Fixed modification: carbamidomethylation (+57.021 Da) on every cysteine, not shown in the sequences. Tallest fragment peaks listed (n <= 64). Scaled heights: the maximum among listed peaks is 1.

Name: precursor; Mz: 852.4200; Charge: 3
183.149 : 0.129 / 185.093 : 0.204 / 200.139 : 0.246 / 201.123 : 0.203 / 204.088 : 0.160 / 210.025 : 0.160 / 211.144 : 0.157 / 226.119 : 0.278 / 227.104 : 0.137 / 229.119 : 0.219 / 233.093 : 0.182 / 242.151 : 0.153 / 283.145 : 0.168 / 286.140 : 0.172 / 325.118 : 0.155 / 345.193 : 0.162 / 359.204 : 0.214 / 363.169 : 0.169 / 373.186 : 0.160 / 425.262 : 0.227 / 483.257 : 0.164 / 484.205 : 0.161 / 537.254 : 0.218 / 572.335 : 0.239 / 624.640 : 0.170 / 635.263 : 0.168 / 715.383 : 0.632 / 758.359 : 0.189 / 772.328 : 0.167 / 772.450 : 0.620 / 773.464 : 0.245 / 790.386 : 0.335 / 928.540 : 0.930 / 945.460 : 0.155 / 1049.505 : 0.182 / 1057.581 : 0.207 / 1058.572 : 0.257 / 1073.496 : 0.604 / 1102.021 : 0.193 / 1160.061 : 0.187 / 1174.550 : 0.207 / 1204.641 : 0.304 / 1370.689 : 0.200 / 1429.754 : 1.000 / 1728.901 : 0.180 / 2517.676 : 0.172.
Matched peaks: 226.119 is internal-PGA; 286.140 is internal-N(deam)GI; 373.186 is internal-PGAF; 425.262 is y3; 483.257 is b5; 572.335 is y4; 715.383 is y13^2; 772.450 is y6; 928.540 is y8; 1057.581 is y9; 1204.641 is y10; 1429.754 is y13; 1728.901 is y16
Likeliest peptide: SANPLDNN(deam)GIEPGAFEGVTVFHIR
Confidence: leaning
Other candidates: SANPLDN(deam)NGIEPGAFEGVTVFHIR - doubtful; SAN(deam)PLDNNGIEPGAFEGVTVFHIR - doubtful
Same sequence; the site is what is uncertain.
Protein match: Asporin (ASPN, Q9BXN1); Location: 203-226; Precursor neutral mass: 2554.238 Da

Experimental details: The sample comes from Homo sapiens. Recorded for this sample: material: saphenous vein tissue; clinical group: normal saphenous vein; extract: 4 M guanidine hydrochloride extract. Frag. method: HCD.